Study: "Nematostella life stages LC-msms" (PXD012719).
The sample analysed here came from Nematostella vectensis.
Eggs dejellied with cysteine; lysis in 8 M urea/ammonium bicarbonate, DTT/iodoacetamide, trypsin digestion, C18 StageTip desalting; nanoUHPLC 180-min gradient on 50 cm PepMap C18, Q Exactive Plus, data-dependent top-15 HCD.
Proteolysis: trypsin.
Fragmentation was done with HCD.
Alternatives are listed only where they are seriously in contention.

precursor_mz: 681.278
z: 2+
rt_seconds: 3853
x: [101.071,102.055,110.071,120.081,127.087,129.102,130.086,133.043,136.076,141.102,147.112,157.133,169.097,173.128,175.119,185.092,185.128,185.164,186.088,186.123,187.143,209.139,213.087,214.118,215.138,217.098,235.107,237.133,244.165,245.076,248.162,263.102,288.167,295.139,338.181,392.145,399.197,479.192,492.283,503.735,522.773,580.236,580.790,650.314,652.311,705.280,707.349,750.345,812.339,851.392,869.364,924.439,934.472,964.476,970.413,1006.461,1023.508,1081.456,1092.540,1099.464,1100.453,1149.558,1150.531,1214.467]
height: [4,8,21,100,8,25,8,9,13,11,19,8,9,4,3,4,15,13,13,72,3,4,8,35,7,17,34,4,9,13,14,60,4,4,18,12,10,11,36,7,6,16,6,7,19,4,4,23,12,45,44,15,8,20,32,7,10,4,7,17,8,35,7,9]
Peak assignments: 120.081 [imm(F)] | 263.102 [b2] | 869.364 [y7] | 492.283 [y4] | 235.107 [a2] | 970.413 [y8] | 129.102 [y1-H2O] | 652.311 [y5] | 147.112 [y1] | 1099.464 [y9] | 248.162 [y2] | 245.076 [internal-DE] | 392.145 [b3] | 812.339 [y6] | 1214.467 [y10] | 133.043 [imm(C(cam))] | 102.055 [imm(E)] | 130.086 [y1-NH3] | 1081.456 [y9-H2O]
Candidates, best first:
- FDETGC[Carbamidomethyl]C[Carbamidomethyl]PFTK [99%]
Modifications: carbamidomethylation on C6 and carbamidomethylation on C7 | Molecular formula: C58H84N14O20S2 | Matched intensity: 46% | Bonds covered: 9 of 10 | Protein: Uncharacterized protein (NEMVEDRAFT_v1g243369, A7S7F4) | Species: Nematostella vectensis | Observed mass: 1360.541 Da | Residues whose order the peaks leave open: P8-F9